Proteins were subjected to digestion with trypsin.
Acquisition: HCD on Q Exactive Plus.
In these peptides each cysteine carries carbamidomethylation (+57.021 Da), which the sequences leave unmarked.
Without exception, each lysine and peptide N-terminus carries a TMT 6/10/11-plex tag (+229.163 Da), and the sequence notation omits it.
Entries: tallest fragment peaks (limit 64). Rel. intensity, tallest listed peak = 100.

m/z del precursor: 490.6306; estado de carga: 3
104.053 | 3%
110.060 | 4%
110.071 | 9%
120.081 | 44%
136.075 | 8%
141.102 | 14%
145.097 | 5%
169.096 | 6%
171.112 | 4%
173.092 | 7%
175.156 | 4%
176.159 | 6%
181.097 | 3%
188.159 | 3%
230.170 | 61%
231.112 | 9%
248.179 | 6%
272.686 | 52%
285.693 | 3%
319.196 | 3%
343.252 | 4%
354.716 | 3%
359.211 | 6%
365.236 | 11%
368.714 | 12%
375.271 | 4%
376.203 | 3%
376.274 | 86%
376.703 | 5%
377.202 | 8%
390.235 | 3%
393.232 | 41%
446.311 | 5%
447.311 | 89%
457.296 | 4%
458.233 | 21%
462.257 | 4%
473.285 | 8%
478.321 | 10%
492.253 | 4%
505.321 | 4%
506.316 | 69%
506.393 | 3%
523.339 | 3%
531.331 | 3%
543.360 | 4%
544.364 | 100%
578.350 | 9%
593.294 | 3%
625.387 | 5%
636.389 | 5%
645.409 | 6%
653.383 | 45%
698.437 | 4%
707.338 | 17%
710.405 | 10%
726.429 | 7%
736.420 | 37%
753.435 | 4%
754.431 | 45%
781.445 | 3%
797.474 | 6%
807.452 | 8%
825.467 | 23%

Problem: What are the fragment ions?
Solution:
120.081	imm(F)
136.075	imm(Y)
141.102	int PA-CO
145.097	int TA-CO
169.096	int PA
173.092	int TA
230.170	tag ion
272.686	y3^2
365.236	a1
376.274	y1
393.232	b1
447.311	y2
478.321	a2
506.316	b2
544.364	y3
625.387	a3
645.409	y4
653.383	b3
698.437	y5-H2O
736.420	b4-H2O
754.431	b4
797.474	a5
807.452	b5-H2O
825.467	b5

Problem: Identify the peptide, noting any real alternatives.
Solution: YIFTATPAK
Match confidence: secure, 99%

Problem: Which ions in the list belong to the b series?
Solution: b1, b2, b3, b4 and b5.

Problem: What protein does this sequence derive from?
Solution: Protease associated domain containing 1 (PRADC1, A0A8V0ZCA3), residues 53 to 61.

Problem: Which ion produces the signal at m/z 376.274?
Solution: m/z 376.274 is y1: the last residue (K), charge 1+.